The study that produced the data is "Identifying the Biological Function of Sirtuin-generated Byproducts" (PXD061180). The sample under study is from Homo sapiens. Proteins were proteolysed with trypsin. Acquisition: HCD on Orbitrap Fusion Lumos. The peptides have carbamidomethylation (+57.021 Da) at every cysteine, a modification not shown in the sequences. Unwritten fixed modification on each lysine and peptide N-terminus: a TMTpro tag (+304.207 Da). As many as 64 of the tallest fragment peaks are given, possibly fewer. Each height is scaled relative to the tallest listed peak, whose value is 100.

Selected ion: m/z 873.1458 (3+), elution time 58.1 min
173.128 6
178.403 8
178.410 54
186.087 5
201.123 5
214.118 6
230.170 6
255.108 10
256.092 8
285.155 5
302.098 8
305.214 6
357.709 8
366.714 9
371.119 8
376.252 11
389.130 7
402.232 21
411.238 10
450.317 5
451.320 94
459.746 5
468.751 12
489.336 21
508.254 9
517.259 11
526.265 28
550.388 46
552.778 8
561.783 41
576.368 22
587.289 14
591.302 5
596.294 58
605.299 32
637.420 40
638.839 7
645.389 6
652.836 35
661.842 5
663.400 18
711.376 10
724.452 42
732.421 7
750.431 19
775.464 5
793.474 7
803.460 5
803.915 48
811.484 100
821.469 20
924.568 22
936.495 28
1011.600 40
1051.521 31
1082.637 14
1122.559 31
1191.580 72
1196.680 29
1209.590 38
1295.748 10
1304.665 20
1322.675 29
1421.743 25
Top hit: ALSSSADDASLVNASISSSVK (confidence 99%)
Formula: C98[13C]14H191N25[15N]4O41; Theoretical neutral mass: 2616.4103 Da; Mass error: +2.0 ppm; Bonds covered: 20 of 20; Taxon: Homo sapiens; Observed mass: 2616.416 Da; Stretches of unproven order: none
Fragment annotation: 451.320 y1, 550.388 y2, 637.420 y3, 724.452 y4, 811.484 y5, 924.568 y6, 1011.600 y7, 1082.637 y8, 1196.680 y9, 1295.748 y10, 376.252 b1, 489.336 b2, 576.368 b3, 663.400 b4, 750.431 b5, 821.469 b6, 936.495 b7, 1051.521 b8, 1122.559 b9, 1209.590 b10, 1322.675 b11, 1421.743 b12, 793.474 y5-H2O, 645.389 b4-H2O, 732.421 b5-H2O, 803.460 b6-H2O, 1191.580 b10-H2O, 1304.665 b11-H2O, 173.128 LS-CO internal, 186.087 NA internal, 201.123 LS internal, 214.118 VN internal, 285.155 VNA internal, 302.098 ADD internal, 389.130 SADD internal, 305.214 tag ion